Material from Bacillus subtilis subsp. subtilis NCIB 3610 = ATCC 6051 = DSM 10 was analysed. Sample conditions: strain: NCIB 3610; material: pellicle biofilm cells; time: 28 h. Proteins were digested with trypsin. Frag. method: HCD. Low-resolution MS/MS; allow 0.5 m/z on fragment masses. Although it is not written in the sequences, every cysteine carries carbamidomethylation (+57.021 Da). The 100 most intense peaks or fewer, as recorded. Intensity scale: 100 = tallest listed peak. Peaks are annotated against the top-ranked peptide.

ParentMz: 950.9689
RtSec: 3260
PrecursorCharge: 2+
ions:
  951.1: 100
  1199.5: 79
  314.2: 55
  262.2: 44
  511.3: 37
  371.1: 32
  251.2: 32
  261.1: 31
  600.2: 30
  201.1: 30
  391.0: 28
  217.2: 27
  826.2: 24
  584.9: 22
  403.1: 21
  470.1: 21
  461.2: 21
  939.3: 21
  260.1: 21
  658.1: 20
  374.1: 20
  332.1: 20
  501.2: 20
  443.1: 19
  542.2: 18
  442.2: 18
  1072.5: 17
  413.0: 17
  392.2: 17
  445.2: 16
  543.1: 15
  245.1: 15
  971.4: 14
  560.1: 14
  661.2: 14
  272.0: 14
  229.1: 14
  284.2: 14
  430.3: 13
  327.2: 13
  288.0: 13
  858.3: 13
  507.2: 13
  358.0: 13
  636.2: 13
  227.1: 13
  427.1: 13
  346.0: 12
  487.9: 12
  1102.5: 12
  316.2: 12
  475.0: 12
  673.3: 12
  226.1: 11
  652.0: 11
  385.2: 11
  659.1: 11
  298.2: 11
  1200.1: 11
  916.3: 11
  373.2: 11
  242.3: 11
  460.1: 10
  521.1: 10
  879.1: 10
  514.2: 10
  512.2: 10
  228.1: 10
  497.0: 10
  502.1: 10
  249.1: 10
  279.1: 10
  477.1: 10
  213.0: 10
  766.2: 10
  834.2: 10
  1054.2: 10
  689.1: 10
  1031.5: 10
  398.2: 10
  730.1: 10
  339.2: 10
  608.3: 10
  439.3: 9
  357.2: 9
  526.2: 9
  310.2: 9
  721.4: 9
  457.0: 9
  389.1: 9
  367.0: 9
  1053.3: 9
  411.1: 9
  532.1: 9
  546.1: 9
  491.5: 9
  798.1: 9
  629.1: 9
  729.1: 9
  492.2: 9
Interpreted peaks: 260.1 -> y(2) | 373.2 -> y(3) | 430.3 -> y(4) | 501.2 -> y(5) | 600.2 -> y(6) | 971.4 -> y(9) | 1072.5 -> y(10) | 262.2 -> b(2) | 391.0 -> b(3) | 492.2 -> b(4) | 245.1 -> b(2)-NH3 | 374.1 -> b(3)-NH3 | 475.0 -> b(4)-NH3
Possible sequences: {"M[+15.9949]NETSSYTIEEVAGLLK": "near certain"}
Mods: oxidation on M1; Formula: C81H133N19O31S; Theoretical neutral mass: 1899.9136 Da; Share of listed intensity explained: 15%; Bond coverage: 10 of 16; Source protein: Uncharacterized protein YvgK (yvgK, O32207); Location: 1-17